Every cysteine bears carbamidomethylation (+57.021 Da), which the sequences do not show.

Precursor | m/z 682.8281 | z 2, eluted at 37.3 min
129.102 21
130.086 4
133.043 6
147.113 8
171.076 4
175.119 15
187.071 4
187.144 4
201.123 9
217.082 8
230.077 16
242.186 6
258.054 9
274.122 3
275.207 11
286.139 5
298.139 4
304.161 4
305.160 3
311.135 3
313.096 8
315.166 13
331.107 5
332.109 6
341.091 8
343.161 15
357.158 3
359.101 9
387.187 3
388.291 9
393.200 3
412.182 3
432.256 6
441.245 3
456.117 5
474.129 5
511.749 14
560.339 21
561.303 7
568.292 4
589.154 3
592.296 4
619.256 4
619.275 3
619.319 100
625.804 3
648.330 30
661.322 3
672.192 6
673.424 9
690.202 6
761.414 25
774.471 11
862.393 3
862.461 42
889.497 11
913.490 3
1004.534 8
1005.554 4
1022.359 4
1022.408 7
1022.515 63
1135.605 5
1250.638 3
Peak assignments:
175.119	y1
304.161	y2
432.256	y3
561.303	y4
648.330	y5
761.414	y6
862.461	y7
511.749	y8(2+)
568.292	y9(2+)
625.804	y10(2+)
230.077	b2
343.161	b3
315.166	a3
387.187	EKE internal
133.043	C(cam) immonium
Peptide matches: {"(carb)-ADICTLSEKER": "very strong, 99%"}
Chemical formula: C54H93N17O22S | Monoisotopic mass: 1363.6402 Da | Precursor mass error: +1.1 ppm | Explained intensity: 31% | Bond coverage: 10 of 10 | From protein: Albumin (ALB, P02768) | Position in protein: 535-545 | Taxon: Homo sapiens | Neutral mass: 1363.642 Da

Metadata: Sample organism: Homo sapiens. Conditions of this sample: clinical group: histologically normal; time: fetal; material: gut; extract: basic reversed-phase peptide fractionation; method: basic reversed-phase fractionation, LTQ Orbitrap Elite; fraction: 23. Acquired with HCD fragmentation.